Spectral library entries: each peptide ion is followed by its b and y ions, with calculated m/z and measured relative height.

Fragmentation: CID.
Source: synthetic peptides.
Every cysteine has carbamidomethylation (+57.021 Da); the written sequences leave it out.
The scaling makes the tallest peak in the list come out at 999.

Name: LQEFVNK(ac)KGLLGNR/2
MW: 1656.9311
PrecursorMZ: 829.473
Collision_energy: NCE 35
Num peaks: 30
242.150 40 b2
289.162 10 y2
346.183 210 y3
371.193 90 b3
459.267 230 y4
464.290 10 y8 2+
518.261 60 b4
521.312 50 y9 2+
570.846 50 y10 2+
572.352 160 y5
600.343 30 b10 2+
617.329 90 b5
629.373 999 y6
644.380 240 y11 2+
708.902 539 y12 2+
731.372 40 b6
757.468 519 y7
772.931 110 y13 2+
901.478 170 b7
927.573 230 y8
1029.573 90 b8
1041.616 659 y9
1086.594 60 b9
1140.685 290 y10
1199.678 140 b10
1287.753 160 y11
1312.762 140 b11
1369.784 10 b12
1416.796 180 y12
1483.827 40 b13

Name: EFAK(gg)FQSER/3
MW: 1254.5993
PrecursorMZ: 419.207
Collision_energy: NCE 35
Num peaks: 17
175.119 30 y1
196.100 50 y3 2+
260.130 200 y4 2+
277.118 60 b2
304.162 90 y2
333.664 729 y5 2+
348.155 10 b3
369.184 90 b5 2+
391.194 999 y3
433.214 10 b6 2+
454.733 170 y6 2+
490.251 150 y7 2+
519.252 330 y4
563.786 20 y8 2+
590.293 10 b4
666.321 50 y5
737.362 20 b5

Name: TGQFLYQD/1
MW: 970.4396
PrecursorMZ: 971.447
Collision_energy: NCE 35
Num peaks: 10
287.135 20 b3
425.167 60 y3
434.203 80 b4
538.251 100 y4
547.287 470 b5
685.319 190 y5
710.351 999 b6
813.378 70 y6
838.409 759 b7
870.399 20 y7

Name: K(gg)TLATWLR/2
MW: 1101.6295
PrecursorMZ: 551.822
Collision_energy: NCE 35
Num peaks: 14
175.119 70 y1
288.203 120 y2
344.193 230 b2
457.277 290 b3
464.766 20 b7 2+
474.282 270 y3
528.314 200 b4
575.330 410 y4
629.362 110 b5
646.367 609 y5
759.451 999 y6
815.441 60 b6
860.499 160 y7
928.525 100 b7